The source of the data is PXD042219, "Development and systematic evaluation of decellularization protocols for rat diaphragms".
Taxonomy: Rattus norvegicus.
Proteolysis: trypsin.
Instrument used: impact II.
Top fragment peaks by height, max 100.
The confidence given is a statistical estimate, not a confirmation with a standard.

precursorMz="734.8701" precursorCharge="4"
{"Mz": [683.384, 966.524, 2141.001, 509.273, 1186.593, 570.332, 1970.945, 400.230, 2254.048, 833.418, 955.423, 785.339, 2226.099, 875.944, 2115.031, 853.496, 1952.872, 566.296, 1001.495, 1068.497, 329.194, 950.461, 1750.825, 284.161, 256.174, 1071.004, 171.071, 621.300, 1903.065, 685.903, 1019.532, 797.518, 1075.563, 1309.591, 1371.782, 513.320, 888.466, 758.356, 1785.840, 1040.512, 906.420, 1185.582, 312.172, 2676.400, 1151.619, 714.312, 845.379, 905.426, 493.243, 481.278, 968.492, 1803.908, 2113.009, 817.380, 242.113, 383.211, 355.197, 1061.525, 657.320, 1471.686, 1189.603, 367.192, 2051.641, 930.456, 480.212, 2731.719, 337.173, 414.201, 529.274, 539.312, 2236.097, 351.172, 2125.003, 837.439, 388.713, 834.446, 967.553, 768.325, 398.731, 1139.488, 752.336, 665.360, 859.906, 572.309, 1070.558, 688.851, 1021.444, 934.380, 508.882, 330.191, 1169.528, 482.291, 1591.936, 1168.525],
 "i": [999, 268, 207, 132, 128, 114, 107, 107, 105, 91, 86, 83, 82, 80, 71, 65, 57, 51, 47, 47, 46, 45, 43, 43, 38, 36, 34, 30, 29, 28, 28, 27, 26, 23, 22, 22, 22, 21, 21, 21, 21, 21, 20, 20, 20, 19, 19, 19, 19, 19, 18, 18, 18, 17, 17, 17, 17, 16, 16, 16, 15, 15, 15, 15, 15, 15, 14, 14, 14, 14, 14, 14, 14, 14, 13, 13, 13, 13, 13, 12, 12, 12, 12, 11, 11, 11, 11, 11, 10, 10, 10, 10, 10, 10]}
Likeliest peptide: GP[Oxidation]AGPIGPP[Oxidation]GPAGQP[Oxidation]GDKGEGGAP[Oxidation]GLP[Oxidation]GIAGPR
Match confidence: moderate, 65%
Runners-up: GPAGP[Oxidation]IGPP[Oxidation]GPAGQP[Oxidation]GDKGEGGAP[Oxidation]GLP[Oxidation]GIAGPR, very weak, 5%; something unlisted, very weak, 30%
The site of the modification is ambiguous.
Measured neutral mass: 2935.451 Da
Fragment annotation, taking the likeliest candidate: 329.194 -> y3+; 400.230 -> y4+; 513.320 -> y5+; 570.332 -> y6+; 683.384 -> y7+; 398.731 -> y8++; 853.496 -> y9+; 966.524 -> y10+; 1151.619 -> y13+; 875.944 -> y19++; 968.492 -> y21++; 242.113 -> b3+; 509.273 -> b6+; 566.296 -> b7+; 833.418 -> b10+; 930.456 -> b11+; 1001.495 -> b12+; 1186.593 -> b14+; 1471.686 -> b17+; 1785.840 -> b20+; 950.461 -> b22++; 1970.945 -> b23+; 2141.001 -> b25+; 1071.004 -> b25++; 2254.048 -> b26+; 312.172 -> y3-NH3+; 383.211 -> y4-NH3+; 1040.512 -> b13-H2O+; 1952.872 -> b23-H2O+; 2236.097 -> b26-H2O+; 481.278 -> a6+; 2113.009 -> a25+; 284.161 -> P[Oxidation]GL internal; 355.197 -> AP[Oxidation]GL internal; 414.201 -> P[Oxidation]GDK internal; 493.243 -> PP[Oxidation]GPAG internal